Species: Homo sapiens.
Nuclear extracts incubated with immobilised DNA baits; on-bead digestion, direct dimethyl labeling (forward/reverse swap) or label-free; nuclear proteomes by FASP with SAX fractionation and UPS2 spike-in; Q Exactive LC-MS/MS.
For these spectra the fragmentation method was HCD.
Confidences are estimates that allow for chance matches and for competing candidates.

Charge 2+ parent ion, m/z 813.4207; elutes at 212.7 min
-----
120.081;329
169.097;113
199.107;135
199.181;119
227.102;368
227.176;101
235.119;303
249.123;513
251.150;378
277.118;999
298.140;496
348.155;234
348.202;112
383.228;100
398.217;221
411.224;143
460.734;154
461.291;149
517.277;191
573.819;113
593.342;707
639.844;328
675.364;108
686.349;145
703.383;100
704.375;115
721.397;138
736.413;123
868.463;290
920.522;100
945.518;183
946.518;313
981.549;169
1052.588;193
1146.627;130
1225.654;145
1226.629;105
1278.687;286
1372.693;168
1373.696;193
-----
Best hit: FEAPEALFQPHLIN
Confidence: 0.99
Other possibilities: none
Modified residues: none; Theoretical neutral mass: 1624.8249 Da; Explained intensity: 73%; Bonds covered: 7 of 13; Protein: Actin-related protein 2 (ACTR2, P61160); Taxon: Homo sapiens; Measured neutral mass: 1624.827 Da; Order taken from the database: F1-E2, P4-E5, P10-N14
Assigned peaks: 120.081: imm. F | 169.097: internal AP | 199.107: internal PE-28 | 199.181: internal LI-28 | 227.102: internal PE | 227.176: internal LI | 235.119: internal PH | 249.123: a2 | 251.150: internal HL | 277.118: b2 | 298.140: internal EAP | 348.155: b3 | 348.202: internal PHL | 411.224: internal PEAL | 593.342: y5 | 639.844: y11^2 | 675.364: y12^2 | 686.349: internal PEALFQ | 704.375: y6-17 | 721.397: y6 | 868.463: y7 | 981.549: y8 | 1052.588: y9 | 1278.687: y11